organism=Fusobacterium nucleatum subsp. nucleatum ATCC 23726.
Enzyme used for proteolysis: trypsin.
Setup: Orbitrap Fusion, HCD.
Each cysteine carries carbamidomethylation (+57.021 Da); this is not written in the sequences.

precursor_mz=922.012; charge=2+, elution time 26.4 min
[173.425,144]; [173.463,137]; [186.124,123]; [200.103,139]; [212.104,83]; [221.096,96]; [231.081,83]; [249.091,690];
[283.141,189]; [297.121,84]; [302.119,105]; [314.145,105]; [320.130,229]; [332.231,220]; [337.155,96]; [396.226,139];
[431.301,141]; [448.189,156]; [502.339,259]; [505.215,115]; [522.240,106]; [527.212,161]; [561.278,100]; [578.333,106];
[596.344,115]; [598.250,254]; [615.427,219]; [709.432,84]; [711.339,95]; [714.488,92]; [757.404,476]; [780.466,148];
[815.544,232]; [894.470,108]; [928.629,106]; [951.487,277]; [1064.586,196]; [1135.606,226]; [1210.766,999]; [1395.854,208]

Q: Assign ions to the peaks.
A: y3+ = 332.231 | y4+ = 431.301 | y5+ = 502.339 | y6+ = 615.427 | y7+ = 714.488 | y8+ = 815.544 | y9+ = 928.629 | y12+ = 1210.766 | y14+ = 1395.854 | b2+ = 249.091 | b3+ = 320.130 | b4+ = 448.189 | b5+ = 505.215 | b2-H2O+ = 231.081 | b3-H2O+ = 302.119 | a2+ = 221.096 | int(GK) = 186.124 | int(AQ) = 200.103 | int(PN) = 212.104 | int(GQP) = 283.141 | int(PNAI) = 396.226 | int(PNAITV) = 596.344

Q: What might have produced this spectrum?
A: M[Oxidation]TAQGQPNAITVLAVGKK
Estimated confidence: 0.99

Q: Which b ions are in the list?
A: b2, b3, b4 and b5.

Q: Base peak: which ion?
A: The signal at m/z 1210.766 is annotated y12+: the last 12 residues (PNAITVLAVGKK), charge 1+.